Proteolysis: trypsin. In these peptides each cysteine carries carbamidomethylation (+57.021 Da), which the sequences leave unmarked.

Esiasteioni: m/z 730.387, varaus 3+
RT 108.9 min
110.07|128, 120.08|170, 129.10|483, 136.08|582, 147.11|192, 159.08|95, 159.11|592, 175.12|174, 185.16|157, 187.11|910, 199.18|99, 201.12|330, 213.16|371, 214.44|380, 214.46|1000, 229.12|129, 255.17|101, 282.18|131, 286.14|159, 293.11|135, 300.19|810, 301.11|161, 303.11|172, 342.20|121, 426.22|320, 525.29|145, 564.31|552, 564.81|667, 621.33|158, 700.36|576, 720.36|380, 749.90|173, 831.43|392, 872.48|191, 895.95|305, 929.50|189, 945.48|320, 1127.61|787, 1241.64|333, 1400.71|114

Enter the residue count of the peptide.
Residues: 21.

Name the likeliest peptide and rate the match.
SVLVEYVSANPTGPLHVGHGR 0.99

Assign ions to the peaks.
imm H (110.07), imm Y (136.08), int(SA) (159.08), a2 (159.11), y1 (175.12), int(VL-CO) (185.16), b2 (187.11), int(VE-CO) (201.12), int(VL) (213.16), int(VE) (229.12), b3-H2O (282.18), int(EY) (293.11), b3 (300.19), int(LVE) (342.20), y4 (426.22), y5 (525.29), y11++ (564.31), y11++ isotope (564.81), y12++ (621.33), y14++ (700.36), y15++ (749.90), y16++ (831.43), y8 (872.48), y17++ (895.95), y9 (929.50), y18++ (945.48), y11 (1127.61), y12 (1241.64)

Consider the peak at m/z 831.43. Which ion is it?
Peak at m/z 831.43, assigned y16++: the last 16 residues (YVSANPTGPLHVGHGR), charge 2+.